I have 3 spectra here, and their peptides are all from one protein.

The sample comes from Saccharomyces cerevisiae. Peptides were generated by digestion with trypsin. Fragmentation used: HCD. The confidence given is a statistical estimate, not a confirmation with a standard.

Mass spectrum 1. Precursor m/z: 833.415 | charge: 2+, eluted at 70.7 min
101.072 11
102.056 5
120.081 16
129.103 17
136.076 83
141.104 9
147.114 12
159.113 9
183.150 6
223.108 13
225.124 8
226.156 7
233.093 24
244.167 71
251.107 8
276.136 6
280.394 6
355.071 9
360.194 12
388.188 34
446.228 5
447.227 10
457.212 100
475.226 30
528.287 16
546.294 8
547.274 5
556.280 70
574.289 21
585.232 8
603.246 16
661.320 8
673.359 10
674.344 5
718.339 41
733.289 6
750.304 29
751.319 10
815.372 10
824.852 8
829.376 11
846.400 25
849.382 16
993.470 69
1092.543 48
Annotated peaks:
* 101.072 = imm. Q
* 120.081 = imm. F
* 129.103 = y1-H2O
* 136.076 = imm. Y
* 147.114 = y1
* 225.124 = b2
* 226.156 = y2-H2O
* 244.167 = y2
* 276.136 = int(FQ)
* 360.194 = a3
* 388.188 = b3
* 446.228 = y4
* 447.227 = a4
* 457.212 = b4-H2O
* 475.226 = b4
* 546.294 = a5
* 556.280 = b5-H2O
* 574.289 = b5
* 661.320 = y6
* 673.359 = b6
* 718.339 = y7
* 829.376 = y8-NH3
* 846.400 = y8
* 993.470 = y9
* 1092.543 = b10
Peptide call: (pyro)-QLYSVVFQGSQSDPK
Estimated confidence: 99%

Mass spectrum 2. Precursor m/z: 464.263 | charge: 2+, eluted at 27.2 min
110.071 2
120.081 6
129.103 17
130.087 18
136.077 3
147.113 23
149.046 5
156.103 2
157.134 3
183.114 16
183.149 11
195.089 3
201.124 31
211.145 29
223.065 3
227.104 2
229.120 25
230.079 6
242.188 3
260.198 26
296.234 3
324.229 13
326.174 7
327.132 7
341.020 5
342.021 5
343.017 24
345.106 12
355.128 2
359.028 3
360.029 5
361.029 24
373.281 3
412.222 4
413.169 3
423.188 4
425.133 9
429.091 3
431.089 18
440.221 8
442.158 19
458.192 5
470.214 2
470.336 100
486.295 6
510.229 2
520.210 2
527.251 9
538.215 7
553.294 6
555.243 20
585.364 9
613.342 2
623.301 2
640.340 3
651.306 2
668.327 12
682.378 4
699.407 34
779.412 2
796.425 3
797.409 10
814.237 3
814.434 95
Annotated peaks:
* 129.103 = y1-H2O
* 130.087 = y1-NH3
* 147.113 = y1
* 183.149 = int(PL-CO)
* 201.124 = a2
* 211.145 = int(PL)
* 229.120 = b2
* 230.079 = int(DN)
* 242.188 = y2-H2O
* 260.198 = y2
* 324.229 = int(PLI)
* 326.174 = int(DPL)
* 327.132 = int(NDP)
* 345.106 = int(DND)
* 373.281 = y3
* 442.158 = int(DNDP)
* 458.192 = b4
* 470.336 = y4
* 527.251 = a5
* 538.215 = b5-NH3
* 555.243 = b5
* 585.364 = y5
* 651.306 = b6-NH3
* 668.327 = b6
* 682.378 = y6-NH3
* 699.407 = y6
* 796.425 = y7-H2O
* 797.409 = y7-NH3
* 814.434 = y7
Peptide call: IDNDPLIK
Estimated confidence: 99%

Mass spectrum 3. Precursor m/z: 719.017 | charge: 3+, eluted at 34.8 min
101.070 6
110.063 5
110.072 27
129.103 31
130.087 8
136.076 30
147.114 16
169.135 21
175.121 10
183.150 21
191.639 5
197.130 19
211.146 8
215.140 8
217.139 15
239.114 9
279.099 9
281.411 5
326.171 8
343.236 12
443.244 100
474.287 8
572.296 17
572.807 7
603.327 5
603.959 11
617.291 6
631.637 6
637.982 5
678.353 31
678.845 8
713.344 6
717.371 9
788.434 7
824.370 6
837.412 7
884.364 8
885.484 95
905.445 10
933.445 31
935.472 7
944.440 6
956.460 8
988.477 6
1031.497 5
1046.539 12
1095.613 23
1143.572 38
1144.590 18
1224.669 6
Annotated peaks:
* 110.072 = imm. H
* 175.121 = y1
* 217.139 = a2
* 474.287 = y3
* 572.296 = y9++
* 603.327 = y4
* 603.959 = y15+++
* 713.344 = precursor-NH3+++
* 717.371 = y5
* 884.364 = b8
* 905.445 = y15++
* 933.445 = y7
* 1046.539 = y8
* 1143.572 = y9
Peptide call: LMTHDGNDKPLSENEIWR
Estimated confidence: 98%

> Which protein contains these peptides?
Carnitine O-acetyltransferase, mitochondrial (CAT2, P32796).

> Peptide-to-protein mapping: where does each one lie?
IDNDPLIK (172-179), LMTHDGNDKPLSENEIWR (256-273), QLYSVVFQGSQSDPK (274-288).

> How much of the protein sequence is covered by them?
41/670 residues (6%).